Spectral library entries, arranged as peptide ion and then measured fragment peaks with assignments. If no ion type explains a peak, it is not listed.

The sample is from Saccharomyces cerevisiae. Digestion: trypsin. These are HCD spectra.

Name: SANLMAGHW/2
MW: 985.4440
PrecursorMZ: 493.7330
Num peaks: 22
86.097 56 imm(L/I)
87.056 70 imm(N)
110.072 35 imm(H)
131.082 100 a2
159.078 50 b2
167.094 8 GH-CO internal
186.089 10 AN internal
195.089 22 GH internal
200.141 36 NL-CO internal
228.136 13 NL internal
266.127 25 AGH internal
273.122 42 b3
342.159 43 y2
358.212 9 a4
386.207 10 b4
397.169 29 MAGH internal
399.181 30 y3
470.219 54 y4
601.260 67 y5
714.345 21 y6
811.362 8 y7-NH3
828.388 21 y7
Confidence in the match: 0.99

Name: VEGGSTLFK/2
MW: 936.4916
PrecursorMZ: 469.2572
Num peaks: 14
84.045 15 imm(E-H2O)
84.081 53 imm(K-NH3)
86.097 100 imm(L/I)
102.056 29 imm(E)
120.082 57 imm(F)
129.103 56 y1-H2O
130.087 40 y1-NH3
147.114 80 y1
201.125 100 a2
229.120 32 b2
258.147 59 a3
294.184 37 y2
709.394 80 y7
838.437 36 y8
Confidence in the match: 0.99

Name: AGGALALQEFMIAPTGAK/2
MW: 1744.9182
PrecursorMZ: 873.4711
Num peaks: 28
120.082 10 imm(F)
147.114 8 y1
185.130 8 AL internal
186.089 20 b3
201.125 14 y2-NH3
229.131 20 a4
242.152 9 LQ internal
257.127 44 b4
275.174 10 y3
299.174 15 GGAL internal
313.190 8 ALQ internal
327.170 8 APTG internal
342.217 34 a5
370.212 38 b5
413.255 29 a6
441.250 53 b6
473.276 100 y5
526.340 10 a7
544.314 67 y6
554.335 14 b7
657.399 21 y7
788.440 21 y8
935.510 31 y9
1064.554 37 y10
1175.591 16 y11-NH3
1192.613 44 y11
1305.698 39 y12
1376.736 31 y13
Confidence in the match: 0.99

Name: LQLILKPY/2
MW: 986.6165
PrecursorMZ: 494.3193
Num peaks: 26
84.045 3 imm(Q-NH3)
84.081 5 imm(K-NH3)
86.097 100 imm(L/I)
101.071 2 imm(Q)
136.076 3 imm(Y)
199.182 9 LI-CO internal
214.157 6 a2
225.125 20 b2-NH3
226.157 2 KP internal
227.177 28 LI internal
242.152 59 b2
242.188 43 LK internal
279.136 43 y2
338.210 5 b3-NH3
340.262 12 LIL internal
355.237 14 b3
355.274 3 ILK internal
389.222 3 y3-H2O
407.232 16 y3
451.295 3 b4-NH3
468.322 3 b4
468.359 5 LILK internal
520.317 8 y4
633.402 7 y5
746.487 15 y6
857.518 4 y7-NH3
Confidence in the match: 0.99